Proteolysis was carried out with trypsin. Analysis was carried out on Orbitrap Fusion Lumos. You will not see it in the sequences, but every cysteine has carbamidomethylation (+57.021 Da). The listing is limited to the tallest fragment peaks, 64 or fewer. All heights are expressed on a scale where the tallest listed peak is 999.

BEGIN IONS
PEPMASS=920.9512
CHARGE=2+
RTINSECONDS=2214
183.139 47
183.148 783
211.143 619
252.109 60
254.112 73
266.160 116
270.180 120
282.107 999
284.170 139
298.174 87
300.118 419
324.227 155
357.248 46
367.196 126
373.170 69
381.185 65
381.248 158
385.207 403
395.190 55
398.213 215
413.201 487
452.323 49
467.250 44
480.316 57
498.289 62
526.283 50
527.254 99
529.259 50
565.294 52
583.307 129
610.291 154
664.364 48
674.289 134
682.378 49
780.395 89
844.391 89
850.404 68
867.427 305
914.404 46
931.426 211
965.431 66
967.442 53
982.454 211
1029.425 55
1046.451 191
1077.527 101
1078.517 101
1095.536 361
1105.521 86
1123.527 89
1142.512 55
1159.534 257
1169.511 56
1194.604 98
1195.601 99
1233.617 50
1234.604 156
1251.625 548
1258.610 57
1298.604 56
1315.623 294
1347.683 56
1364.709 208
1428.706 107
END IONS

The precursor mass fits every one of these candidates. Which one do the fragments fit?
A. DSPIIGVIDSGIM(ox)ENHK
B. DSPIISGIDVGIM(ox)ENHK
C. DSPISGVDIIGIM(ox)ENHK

Answer: A (DSPIIGVIDSGIM(ox)ENHK).

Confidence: very high
Peak assignments: b3-H2O = 282.11; int(PI-CO) = 183.15; int(PI) = 211.14; y12-CH4SO = 1251.63; b4 = 413.20; b3 = 300.12; a4 = 385.21; y10-CH4SO = 1095.54; y8-CH4SO = 867.43; y12 = 1315.62; y10 = 1159.53; y3 = 398.21; y8 = 931.43; y9-CH4SO = 982.45; y13-CH4SO = 1364.71; y9 = 1046.45; int(PIIG) = 381.25; int(PII) = 324.23; y5-CH4SO = 610.29; y2 = 284.17; y5 = 674.29; b6 = 583.31; int(IGV) = 270.18; y2-H2O = 266.16; y13 = 1428.71; y11-CH4SO isotope = 1195.60; y4 = 527.25; y11-CH4SO = 1194.60; y7 = 844.39; y7-CH4SO = 780.40; int(SPI) = 298.17; int(IDSG) = 373.17; y3-NH3 = 381.19; a5 = 498.29; int(NH) = 252.11; y11 = 1258.61; int(PIIGV) = 480.32; y12-NH3 = 1298.60; y9-NH3 = 1029.43; b4-H2O = 395.19; y10-NH3 = 1142.51; b6-H2O = 565.29; b5 = 526.28; b7 = 682.38; b7-H2O = 664.36; y8-NH3 = 914.40